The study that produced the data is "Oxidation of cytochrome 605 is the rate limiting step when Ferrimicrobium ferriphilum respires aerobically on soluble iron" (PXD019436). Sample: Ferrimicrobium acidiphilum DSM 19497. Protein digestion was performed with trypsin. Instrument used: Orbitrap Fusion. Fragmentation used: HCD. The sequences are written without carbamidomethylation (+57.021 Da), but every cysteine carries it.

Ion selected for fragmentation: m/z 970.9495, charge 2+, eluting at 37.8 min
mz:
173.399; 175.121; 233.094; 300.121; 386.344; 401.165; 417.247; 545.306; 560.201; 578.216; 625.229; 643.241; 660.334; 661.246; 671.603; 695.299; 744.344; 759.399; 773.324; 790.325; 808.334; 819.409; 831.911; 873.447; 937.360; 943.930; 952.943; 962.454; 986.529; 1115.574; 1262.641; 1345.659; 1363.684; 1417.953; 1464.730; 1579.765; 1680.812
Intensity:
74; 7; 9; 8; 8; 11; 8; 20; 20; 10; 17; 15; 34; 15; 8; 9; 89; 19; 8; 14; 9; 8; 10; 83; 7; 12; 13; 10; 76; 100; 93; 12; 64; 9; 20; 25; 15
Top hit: EMTDTTFELNVDQLER (confidence 0.99)
Monoisotopic mass: 1939.8833 Da
Precursor error: +0.6 ppm
Explained intensity: 66%
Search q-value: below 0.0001
Protein's organism: Ferrimicrobium acidiphilum
Precursor neutral mass: 1939.884 Da
Termini: one end was not made by the enzyme
Order not fixed by the main ion series: E1-M2, L14-E15
Annotated peaks:
  175.121 y1
  233.094 a2
  417.247 y3
  545.306 y4
  560.201 b5-H2O
  578.216 b5
  660.334 y5
  661.246 b6-H2O
  759.399 y6
  831.911 y14-H2O++
  873.447 y7
  937.360 b8-H2O
  986.529 y8
  1115.574 y9
  1262.641 y10
  1363.684 y11
  1464.730 y12
  1579.765 y13
  1680.812 y14